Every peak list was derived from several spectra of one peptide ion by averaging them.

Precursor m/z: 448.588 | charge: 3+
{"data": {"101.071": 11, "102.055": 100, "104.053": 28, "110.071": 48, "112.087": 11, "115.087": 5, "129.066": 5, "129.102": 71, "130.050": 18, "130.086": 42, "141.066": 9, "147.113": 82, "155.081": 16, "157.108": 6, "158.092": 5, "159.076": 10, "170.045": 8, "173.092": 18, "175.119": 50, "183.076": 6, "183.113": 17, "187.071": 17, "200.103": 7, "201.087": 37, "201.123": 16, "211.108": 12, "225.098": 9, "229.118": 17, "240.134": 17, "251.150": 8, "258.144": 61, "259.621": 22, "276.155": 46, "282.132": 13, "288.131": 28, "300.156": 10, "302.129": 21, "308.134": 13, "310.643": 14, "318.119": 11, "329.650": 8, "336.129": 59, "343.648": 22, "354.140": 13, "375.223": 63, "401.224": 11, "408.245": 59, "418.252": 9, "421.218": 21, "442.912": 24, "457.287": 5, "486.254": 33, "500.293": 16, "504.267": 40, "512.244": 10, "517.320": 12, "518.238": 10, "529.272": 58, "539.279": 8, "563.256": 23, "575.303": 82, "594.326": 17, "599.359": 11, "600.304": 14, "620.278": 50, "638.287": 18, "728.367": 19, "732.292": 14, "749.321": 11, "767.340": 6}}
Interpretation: RGVTDAQVVSRR
Certainty: 0.99
Share of listed intensity explained: 20%
Cleavages seen: 7 of 11
Protein match: Glycogen synthase (glgA, P0A6U8)
Protein positions: 49-60
Species: Escherichia coli
Order taken from the database: G2-D5, S10-R11
Labelled peaks:
- 101.071: Q immonium
- 112.087: R-NH3 immonium
- 157.108: y1-H2O
- 158.092: y1-NH3
- 175.119: y1
- 401.224: y3-NH3
- 408.245: y7 2+
- 418.252: y3
- 442.912: prec-NH3 3+
- 500.293: y4-NH3
- 512.244: b5-NH3
- 517.320: y4
- 529.272: b5
- 594.326: y11 2+
- 599.359: y5-NH3
- 600.304: b6
- 728.367: b7

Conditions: Species of origin: Escherichia coli. Fragmented by HCD.